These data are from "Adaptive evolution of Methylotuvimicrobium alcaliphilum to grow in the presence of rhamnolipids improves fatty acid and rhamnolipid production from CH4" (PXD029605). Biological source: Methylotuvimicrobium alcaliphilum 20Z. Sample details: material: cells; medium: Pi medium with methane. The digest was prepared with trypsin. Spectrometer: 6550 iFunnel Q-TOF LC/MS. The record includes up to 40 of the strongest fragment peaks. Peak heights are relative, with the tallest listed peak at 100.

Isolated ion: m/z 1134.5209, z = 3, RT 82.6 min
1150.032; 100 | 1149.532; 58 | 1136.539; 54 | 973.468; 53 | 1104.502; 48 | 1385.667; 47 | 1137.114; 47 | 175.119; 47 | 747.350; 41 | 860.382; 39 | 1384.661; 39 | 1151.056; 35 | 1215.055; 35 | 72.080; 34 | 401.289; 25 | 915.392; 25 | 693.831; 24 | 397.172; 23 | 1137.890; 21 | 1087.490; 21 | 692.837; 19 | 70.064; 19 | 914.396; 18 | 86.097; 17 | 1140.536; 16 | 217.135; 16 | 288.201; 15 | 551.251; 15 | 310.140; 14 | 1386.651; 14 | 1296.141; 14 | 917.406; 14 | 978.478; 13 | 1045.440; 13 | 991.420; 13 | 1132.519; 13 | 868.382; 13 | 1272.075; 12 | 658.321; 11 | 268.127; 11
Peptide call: GINESDMILMPDPSTAVMDPFYDDNTMILR
Chance of being right: 0.90
Elemental formula: C146H229N35O50S4
Monoisotopic mass: 3400.5335 Da
Precursor mass error: +2.2 ppm
Matched intensity: 62%
Backbone bonds with an ion: 8 of 29
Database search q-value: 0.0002
Protein: Glutamine synthetase (glnA, G4T2S0)
Fragment ions: 175.12 = y1; 288.20 = y2; 401.29 = y3; 1140.54 = y9; 1384.66 = y11; 692.84 = y11^2; 1149.53 = y20^2; 1215.06 = y21^2; 860.38 = b8; 973.47 = b9; 1104.50 = b10; 268.13 = b3-NH3; 397.17 = b4-NH3; 1087.49 = b10-NH3; 310.14 = int PDP; 70.06 = Imm-P; 72.08 = Imm-V; 86.10 = Imm-L/I; 1150.03 = y20^2 iso1; 1385.67 = y11 iso1